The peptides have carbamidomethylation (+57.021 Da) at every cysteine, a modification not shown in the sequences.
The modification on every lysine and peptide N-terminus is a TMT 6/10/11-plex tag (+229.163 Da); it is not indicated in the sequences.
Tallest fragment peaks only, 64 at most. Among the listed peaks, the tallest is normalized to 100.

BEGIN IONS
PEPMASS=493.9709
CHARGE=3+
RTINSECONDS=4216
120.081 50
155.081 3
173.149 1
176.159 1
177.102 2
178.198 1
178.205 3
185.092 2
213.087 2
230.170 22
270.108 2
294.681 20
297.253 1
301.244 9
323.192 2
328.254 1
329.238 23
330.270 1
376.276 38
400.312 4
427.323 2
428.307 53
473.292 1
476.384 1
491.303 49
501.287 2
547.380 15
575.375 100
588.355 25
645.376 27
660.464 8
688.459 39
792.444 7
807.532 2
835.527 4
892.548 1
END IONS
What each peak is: 376.276 is y1; 491.303 is y2; 588.355 is y3; 294.681 is y3++; 645.376 is y4; 323.192 is y4++; 792.444 is y5; 329.238 is b1; 428.307 is b2; 575.375 is b3; 688.459 is b4; 835.527 is b5; 892.548 is b6; 473.292 is y2-H2O; 301.244 is a1; 400.312 is a2; 547.380 is a3; 660.464 is a4; 807.532 is a5; 155.081 is GP internal; 185.092 is PD-CO internal; 213.087 is PD internal; 270.108 is GPD internal; 120.081 is Imm-F; 230.170 is cleaved tag
Interpretation: VVFIFGPDK (99%)
PTMs: only the fixed ones; Elemental formula: C67[13C]8H116N12[15N]2O16; Mass error: +0.4 ppm; Intensity explained: 97%; Bond coverage: 8 of 8; Protein match: Peroxiredoxin-6 (Prdx6, O08709); Protein positions: 133-141; Organism: Mus musculus; Measured neutral mass: 1478.891 Da; Order not shown by the fragments: none

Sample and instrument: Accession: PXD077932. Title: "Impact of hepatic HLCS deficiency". In terms of species, the sample is from Mus musculus. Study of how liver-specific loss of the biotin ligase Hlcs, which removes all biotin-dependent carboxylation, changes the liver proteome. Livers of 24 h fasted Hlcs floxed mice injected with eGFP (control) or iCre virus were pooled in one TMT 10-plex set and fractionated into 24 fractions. Digest: trypsin. The fragmentation method was HCD, and the measurements were made on Orbitrap Fusion Lumos.